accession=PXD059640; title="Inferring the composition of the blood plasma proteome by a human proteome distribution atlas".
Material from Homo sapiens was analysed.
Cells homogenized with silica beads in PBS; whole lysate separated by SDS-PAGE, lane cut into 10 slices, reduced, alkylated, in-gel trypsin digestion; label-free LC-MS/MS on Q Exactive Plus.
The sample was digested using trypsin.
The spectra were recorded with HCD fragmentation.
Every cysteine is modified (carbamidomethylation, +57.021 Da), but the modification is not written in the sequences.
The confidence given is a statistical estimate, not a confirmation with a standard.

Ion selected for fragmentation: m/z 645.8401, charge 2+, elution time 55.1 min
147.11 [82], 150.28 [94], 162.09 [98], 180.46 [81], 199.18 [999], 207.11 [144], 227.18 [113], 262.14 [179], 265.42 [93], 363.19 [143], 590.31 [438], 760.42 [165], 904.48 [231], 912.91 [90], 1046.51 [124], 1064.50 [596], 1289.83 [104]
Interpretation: IICGSGLGGLTDK
Chance of being right: 99%
Molecular formula: C54H95N15O19S
Intensity explained: 78%
Bonds covered: 7 of 12
Organism: Homo sapiens
Measured neutral mass: 1289.666 Da
Termini: one end was not made by the enzyme
Ion assignments: {"y(1)": 147.11, "a(2)": 199.18, "b(2)": 227.18, "y(2)": 262.14, "y(3)": 363.19, "y(6)": 590.31, "y(8)": 760.42, "y(10)": 904.48, "y(11)": 1064.50}